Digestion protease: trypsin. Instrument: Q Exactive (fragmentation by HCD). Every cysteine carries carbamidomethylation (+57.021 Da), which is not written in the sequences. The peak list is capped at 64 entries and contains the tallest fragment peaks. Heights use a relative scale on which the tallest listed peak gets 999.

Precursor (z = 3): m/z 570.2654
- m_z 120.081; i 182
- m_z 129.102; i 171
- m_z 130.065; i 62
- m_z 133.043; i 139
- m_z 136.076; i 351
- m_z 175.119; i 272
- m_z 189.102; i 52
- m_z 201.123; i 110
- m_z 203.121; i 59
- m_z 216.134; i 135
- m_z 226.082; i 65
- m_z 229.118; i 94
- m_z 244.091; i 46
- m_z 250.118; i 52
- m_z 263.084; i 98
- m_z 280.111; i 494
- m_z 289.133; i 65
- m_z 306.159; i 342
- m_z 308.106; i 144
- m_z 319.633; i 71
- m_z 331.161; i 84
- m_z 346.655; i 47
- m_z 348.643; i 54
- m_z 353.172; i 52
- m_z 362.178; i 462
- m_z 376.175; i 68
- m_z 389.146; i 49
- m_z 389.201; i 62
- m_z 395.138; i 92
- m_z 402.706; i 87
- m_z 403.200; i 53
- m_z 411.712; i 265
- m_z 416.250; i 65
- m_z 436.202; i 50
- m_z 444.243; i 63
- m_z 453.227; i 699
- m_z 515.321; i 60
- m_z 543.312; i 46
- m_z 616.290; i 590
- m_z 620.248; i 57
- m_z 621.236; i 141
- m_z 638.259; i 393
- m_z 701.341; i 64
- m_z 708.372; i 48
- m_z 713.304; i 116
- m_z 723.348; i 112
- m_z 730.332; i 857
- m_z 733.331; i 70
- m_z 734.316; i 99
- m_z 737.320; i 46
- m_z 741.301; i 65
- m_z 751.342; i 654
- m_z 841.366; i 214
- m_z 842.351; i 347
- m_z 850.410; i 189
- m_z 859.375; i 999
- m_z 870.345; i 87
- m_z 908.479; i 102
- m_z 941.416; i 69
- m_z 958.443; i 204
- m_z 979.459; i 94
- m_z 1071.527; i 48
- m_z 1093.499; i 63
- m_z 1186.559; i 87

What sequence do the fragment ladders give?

The precursor ion at m/z 570.2654 carries charge 3+, so its neutral mass is 1707.774 Da.

y series, read from the C-terminus, beginning at water plus a proton (19.018):
y1 175.119: +156.101 = R
y2 306.159: +131.040 = M
y3 453.227: +147.068 = F
y4 616.290: +163.063 = Y
y5 730.332: +114.042 = N
y6 859.375: +129.043 = E
y7 958.443: +99.068 = V
y8 1071.527: +113.084 = L/I
y9 1186.559: +115.032 = D
From the last y ion to the intact peptide (MH+): 522.22 = a gap, left open

b ions: N-terminus first, starting mass one proton (1.007):
b2 308.106: +307.099 = maybe C(+57.02) + F; order not shown
b3 395.138: +87.032 = S
b5 638.259: +243.121 = maybe D + K, or R + S; order not shown
b6 751.342: +113.083 = L/I
b7 850.410: +99.068 = V
b8 979.459: +129.049 = E
b9 1093.499: +114.040 = N

Between the cleavages of b 395.138 and y 1186.559, by the precursor mass: 128.09 = K

Partial sequence: [307.099]SKDLVENYFMR. Mass does not tell L from I, so L stands for either.

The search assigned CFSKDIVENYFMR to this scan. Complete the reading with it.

- C(cam)F: calculated 307.099, observed 307.099
Its calculated mass is 1707.775 Da, and the precursor gives 1707.774.

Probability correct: 0.99
Identified fragments: 120.081 -> F immonium, 133.043 -> a1, 136.076 -> Y immonium, 175.119 -> y1, 201.123 -> DI-CO internal, 216.134 -> SK internal, 226.082 -> EN-H2O internal, 229.118 -> DI internal, 244.091 -> EN internal, 280.111 -> a2, 289.133 -> y2-NH3, 306.159 -> y2, 308.106 -> b2, 319.633 -> b5^2+, 331.161 -> SKD internal, 376.175 -> b6^2+, 395.138 -> b3, 436.202 -> y3-NH3, 444.243 -> SKDI internal, 453.227 -> y3, 616.290 -> y4, 620.248 -> b5-H2O, 621.236 -> b5-NH3, 638.259 -> b5, 701.341 -> y11^2+, 713.304 -> y5-NH3, 723.348 -> a6, 730.332 -> y5, 733.331 -> b6-H2O, 734.316 -> b6-NH3, 751.342 -> b6, 841.366 -> y6-H2O, 842.351 -> y6-NH3, 850.410 -> b7, 859.375 -> y6, 941.416 -> y7-NH3, 958.443 -> y7, 979.459 -> b8, 1071.527 -> y8, 1093.499 -> b9, 1186.559 -> y9